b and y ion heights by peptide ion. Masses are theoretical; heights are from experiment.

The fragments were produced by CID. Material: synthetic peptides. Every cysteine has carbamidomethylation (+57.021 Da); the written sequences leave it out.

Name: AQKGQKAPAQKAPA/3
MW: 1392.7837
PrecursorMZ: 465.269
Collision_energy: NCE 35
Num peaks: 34
187.108 23 y2
200.103 17 b2
257.143 3 b5^2+
258.145 8 y3
293.171 1 y6^2+
321.190 7 b6^2+
328.198 7 b3
341.698 100 y7^2+
356.709 49 b7^2+
377.216 31 y8^2+
385.219 9 b4
386.240 11 y4
405.235 4 b8^2+
440.754 9 b9^2+
441.264 25 y9^2+
505.293 24 y10^2+
513.278 20 b5
514.298 17 y5
533.804 65 y11^2+
568.830 32 b11^2+
585.336 16 y6
597.851 84 y12^2+
604.349 68 b12^2+
641.373 19 b6
652.875 2 b13^2+
661.881 3 y13^2+
682.388 50 y7
712.410 23 b7
753.425 4 y8
809.463 3 b8
880.500 5 b9
881.520 4 y9
1008.559 3 b10
1009.579 2 y10

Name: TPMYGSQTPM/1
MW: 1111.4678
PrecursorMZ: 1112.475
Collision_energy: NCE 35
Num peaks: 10
493.212 5 b4
550.233 5 b5
620.271 5 y6
637.265 5 b6
765.324 29 b7
783.334 10 y7
866.371 100 b8
914.375 5 y8
963.424 3 b9
1011.427 3 y9

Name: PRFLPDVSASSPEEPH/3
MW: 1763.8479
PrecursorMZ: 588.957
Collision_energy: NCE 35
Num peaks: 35
253.130 6 y2
254.161 1 b2
304.637 13 y5^2+
348.153 5 y6^2+
363.700 3 b6^2+
382.172 3 y3
391.669 3 y7^2+
413.235 11 b7^2+
427.188 3 y8^2+
456.751 15 b8^2+
470.704 4 y9^2+
492.269 17 b9^2+
511.215 4 y4
514.314 3 b4
520.238 2 y10^2+
535.785 18 b10^2+
577.752 100 y11^2+
579.301 19 b11^2+
608.267 73 y5
626.278 2 y12^2+
627.828 1 b12^2+
682.820 2 y13^2+
692.349 7 b13^2+
695.299 18 y6
726.393 4 b6
756.870 13 b14^2+
782.332 31 y7
805.396 2 b15^2+
825.462 8 b7
853.369 4 y8
912.494 5 b8
940.401 3 y9
983.531 3 b9
1070.563 1 b10
1157.595 3 b11

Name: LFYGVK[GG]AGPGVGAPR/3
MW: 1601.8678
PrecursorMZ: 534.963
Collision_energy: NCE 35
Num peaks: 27
261.160 10 b2
272.172 2 y2
327.190 12 y7^2+
343.209 2 y3
355.701 7 y8^2+
391.219 4 y9^2+
400.230 18 y4
424.223 4 b3
481.245 2 b4
499.299 4 y5
512.288 20 y10^2+
524.285 1 b9^2+
552.795 3 b10^2+
556.320 5 y6
561.823 6 y11^2+
580.313 9 b5
590.333 13 y12^2+
602.330 3 b11^2+
630.840 1 b12^2+
653.373 3 y7
671.865 100 y13^2+
710.394 3 y8
745.399 3 y14^2+
781.432 2 y9
822.451 3 b6
893.488 3 b7
950.509 3 b8

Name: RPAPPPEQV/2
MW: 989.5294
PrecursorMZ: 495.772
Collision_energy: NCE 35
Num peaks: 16
211.629 1 b4^2+
246.145 8 y2
254.161 33 b2
260.156 6 b5^2+
308.682 4 b6^2+
325.198 28 b3
373.203 9 b7^2+
422.251 7 b4
437.233 100 b8^2+
472.240 4 y4
519.304 4 b5
569.293 4 y5
666.346 21 y6
737.383 14 y7
745.399 28 b7
873.458 7 b8

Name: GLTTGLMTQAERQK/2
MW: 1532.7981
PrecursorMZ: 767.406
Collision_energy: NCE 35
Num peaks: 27
272.160 8 b3
430.230 8 b5
431.272 31 y3
496.253 4 y8^2+
543.314 19 b6
552.795 8 y9^2+
560.315 19 y4
581.306 31 y10^2+
630.324 4 b12^2+
631.352 38 y5
631.830 58 y11^2+
674.354 8 b7
682.354 85 y12^2+
694.354 8 b13^2+
738.896 23 y13^2+
759.411 38 y6
860.458 100 y7
903.460 4 b9
974.498 23 b10
991.499 88 y8
1103.540 8 b11
1104.583 23 y9
1161.604 38 y10
1259.641 31 b12
1262.652 19 y11
1363.700 4 y12
1387.700 15 b13

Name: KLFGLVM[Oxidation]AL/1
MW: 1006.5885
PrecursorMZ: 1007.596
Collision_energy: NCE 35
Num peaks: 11
350.174 4 y3
389.255 9 b3
446.276 2 b4
449.243 3 y4
559.360 24 b5
619.348 4 y6
658.429 100 b6
766.417 21 y7
805.464 32 b7
876.501 72 b8
879.501 19 y8

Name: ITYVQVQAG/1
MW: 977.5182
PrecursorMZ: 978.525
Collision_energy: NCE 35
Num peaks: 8
477.271 3 b4
502.262 5 y5
601.330 4 y6
605.329 14 b5
704.398 47 b6
764.394 4 y7
832.456 45 b7
903.493 100 b8

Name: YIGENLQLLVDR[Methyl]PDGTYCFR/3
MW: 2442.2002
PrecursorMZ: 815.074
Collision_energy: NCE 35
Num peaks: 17
277.155 3 b2
463.219 1 b4
577.262 1 b5
593.277 4 y9^2+
650.791 5 y10^2+
690.346 1 b6
700.325 5 y11^2+
714.896 2 b12^2+
756.867 8 y12^2+
803.350 5 y6
877.438 13 y14^2+
933.980 6 y15^2+
991.002 13 y16^2+
1015.430 4 y8
1055.523 4 y17^2+
1084.034 100 y18^2+
1140.576 1 y19^2+

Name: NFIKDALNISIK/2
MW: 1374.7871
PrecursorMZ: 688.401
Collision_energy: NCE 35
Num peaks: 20
260.197 2 y2
347.229 13 y3
460.313 7 y4
501.303 4 y9^2+
503.298 31 b4
557.845 2 y10^2+
558.806 100 b10^2+
574.356 15 y5
615.348 12 b11^2+
618.325 7 b5
631.379 19 y11^2+
758.477 17 y7
802.446 8 b7
873.504 56 y8
916.489 4 b8
1001.599 1 y9
1029.573 9 b9
1114.683 1 y10
1116.605 12 b10
1229.689 6 b11

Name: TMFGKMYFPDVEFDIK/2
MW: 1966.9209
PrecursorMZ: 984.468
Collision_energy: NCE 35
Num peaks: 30
375.224 3 y3
380.164 3 b3
437.185 2 b4
522.292 8 y4
565.280 9 b5
651.335 9 y5
696.321 25 b6
750.403 23 y6
766.379 9 y12^2+
794.889 7 y13^2+
854.873 2 b14^2+
859.384 33 b7
865.430 4 y7
868.424 35 y14^2+
911.415 1 b15^2+
933.944 2 y15^2+
962.483 100 y8
1006.453 41 b8
1109.551 59 y9
1218.532 14 b10
1272.615 67 y10
1317.601 9 b11
1403.655 60 y11
1446.643 7 b12
1531.750 2 y12
1588.772 5 y13
1593.712 3 b13
1708.739 21 b14
1735.840 2 y14
1821.823 3 b15

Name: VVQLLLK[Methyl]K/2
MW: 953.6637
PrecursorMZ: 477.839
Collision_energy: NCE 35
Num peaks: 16
147.113 8 y1
199.144 33 b2
289.223 14 y2
327.203 34 b3
378.771 59 y6^2+
402.307 29 y3
404.786 6 b7^2+
428.305 54 y7^2+
440.287 18 b4
515.392 46 y4
553.371 24 b5
628.476 76 y5
666.455 25 b6
756.534 100 y6
808.565 3 b7
855.603 6 y7

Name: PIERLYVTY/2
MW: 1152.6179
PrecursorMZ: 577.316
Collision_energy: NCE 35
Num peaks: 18
182.081 13 y1
211.144 3 b2
283.129 44 y2
340.187 2 b3
382.197 6 y3
386.721 10 b6^2+
436.255 19 b7^2+
486.779 100 b8^2+
496.288 7 b4
528.790 2 y8^2+
545.261 7 y4
609.372 11 b5
772.435 30 b6
814.446 3 y6
871.504 86 b7
943.488 14 y7
972.551 28 b8
1056.572 2 y8

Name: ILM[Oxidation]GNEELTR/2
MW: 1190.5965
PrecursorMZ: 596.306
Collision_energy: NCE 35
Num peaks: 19
175.119 3 y1
227.175 12 b2
276.167 10 y2
374.211 15 b3
389.251 9 y3
431.232 4 b4
483.221 100 y8^2+
518.293 13 y4
539.763 45 y9^2+
545.275 4 b5
647.336 10 y5
674.318 3 b6
761.379 8 y6
803.360 4 b7
818.400 73 y7
916.444 4 b8
965.436 62 y8
1017.492 3 b9
1078.520 2 y9